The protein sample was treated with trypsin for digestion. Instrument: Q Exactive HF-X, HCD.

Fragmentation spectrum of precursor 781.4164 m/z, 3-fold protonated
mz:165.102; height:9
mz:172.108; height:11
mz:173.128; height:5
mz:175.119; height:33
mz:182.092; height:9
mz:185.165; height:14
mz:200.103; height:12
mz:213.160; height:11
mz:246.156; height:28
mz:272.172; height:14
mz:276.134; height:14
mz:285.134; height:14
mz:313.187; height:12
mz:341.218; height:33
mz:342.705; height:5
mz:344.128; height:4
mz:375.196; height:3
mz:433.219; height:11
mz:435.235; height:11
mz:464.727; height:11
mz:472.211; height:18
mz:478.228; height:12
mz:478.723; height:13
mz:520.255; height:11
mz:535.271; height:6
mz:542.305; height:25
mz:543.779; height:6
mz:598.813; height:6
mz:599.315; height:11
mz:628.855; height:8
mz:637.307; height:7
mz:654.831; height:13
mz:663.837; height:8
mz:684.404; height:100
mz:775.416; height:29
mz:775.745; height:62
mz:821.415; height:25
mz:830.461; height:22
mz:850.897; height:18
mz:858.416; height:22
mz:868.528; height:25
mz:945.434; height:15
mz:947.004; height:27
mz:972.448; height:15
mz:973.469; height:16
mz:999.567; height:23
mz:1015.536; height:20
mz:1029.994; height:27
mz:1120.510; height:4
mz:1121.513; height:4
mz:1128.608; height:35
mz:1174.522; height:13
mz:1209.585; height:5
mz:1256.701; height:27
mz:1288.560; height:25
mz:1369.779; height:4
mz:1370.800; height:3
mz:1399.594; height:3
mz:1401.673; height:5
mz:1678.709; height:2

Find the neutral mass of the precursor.
2341.227 Da. Working: subtract the proton mass 1.00728 from the m/z, then multiply by 3.

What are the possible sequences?
QALHSGQNHLKEMAIPVLEAR (confidence 0.99)

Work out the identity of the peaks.
y1 (175.119), y2 (246.156), y3 (375.196), y6 (684.404), y6²⁺ (342.705), y8 (868.528), y9 (999.567), y10 (1128.608), y11 (1256.701), y11²⁺ (628.855), y12 (1369.779), y17²⁺ (947.004), y18²⁺ (1015.536), b2 (200.103), b3 (313.187), b9 (973.469), b10²⁺ (543.779), b2-H2O (182.092), b4-NH3 (433.219), b5-NH3 (520.255), b9-H2O²⁺ (478.228), b9-NH3²⁺ (478.723), b11-H2O²⁺ (598.813), b11-NH3²⁺ (599.315), b12-NH3²⁺ (663.837), b15-NH3²⁺ (821.415), a2 (172.108), prec-H2O³⁺ (775.416), prec-NH3³⁺ (775.745), int(VL-CO) (185.165), int(VL) (213.160)
Looks chimeric with: FQNSDNPYYYPR/2 at m/z 782.35, with y2 (272.172), b2 (276.134), y3 (435.235), y6 (858.416), y9 (1174.522), y10 (1288.560)